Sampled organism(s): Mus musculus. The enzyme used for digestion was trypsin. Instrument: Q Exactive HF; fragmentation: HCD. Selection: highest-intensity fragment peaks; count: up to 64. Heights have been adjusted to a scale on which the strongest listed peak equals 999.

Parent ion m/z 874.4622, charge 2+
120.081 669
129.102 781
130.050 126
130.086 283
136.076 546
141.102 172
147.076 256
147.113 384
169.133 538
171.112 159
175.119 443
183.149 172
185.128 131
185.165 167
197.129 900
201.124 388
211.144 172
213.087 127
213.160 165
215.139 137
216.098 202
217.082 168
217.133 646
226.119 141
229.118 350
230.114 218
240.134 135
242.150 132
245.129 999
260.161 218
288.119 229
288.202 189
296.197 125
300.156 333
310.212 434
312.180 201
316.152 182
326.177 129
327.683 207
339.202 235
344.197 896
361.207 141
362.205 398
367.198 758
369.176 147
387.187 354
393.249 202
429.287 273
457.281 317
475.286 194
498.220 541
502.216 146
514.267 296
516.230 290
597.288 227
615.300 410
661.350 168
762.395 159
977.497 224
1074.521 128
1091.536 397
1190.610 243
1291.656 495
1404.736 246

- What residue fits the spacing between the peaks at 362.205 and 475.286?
  The gap equals 113.081 and corresponds to leucine or isoleucine (L/I), which has a residue mass of 113.084.

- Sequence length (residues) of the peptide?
  16 residues in total.

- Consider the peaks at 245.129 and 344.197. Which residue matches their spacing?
  Measured gap 99.068 versus residue mass 99.068: a match to valine (V).

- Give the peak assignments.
  147.113 y1 +K, 362.205 y3 +SQ, 475.286 y4 +I, 661.350 y6 +GE, 762.395 y7 +T, 977.497 y9 +TN, 1091.536 y10 +N, 1190.610 y11 +V, 1291.656 y12 +T, 1404.736 y13 +I, 245.129 b2 +FP, 344.197 b3 +V, 457.281 b4 +I, 129.102 y1-H2O, 130.086 y1-NH3, 1074.521 y10-NH3, 217.133 a2, 429.287 a4, 288.119 TGE internal, 300.156 GEI internal, 310.212 PVI internal, 387.187 GEIS internal, 120.081 immonium F

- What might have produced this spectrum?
  FPVITVNTNTGEISQK 99%

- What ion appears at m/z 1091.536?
  For m/z 1091.536, the assignment is y10: the last 10 residues (NTNTGEISQK), charge 1+.

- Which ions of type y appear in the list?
  y1, y3, y4, y6, y7, y9, y10, y11, y12 and y13.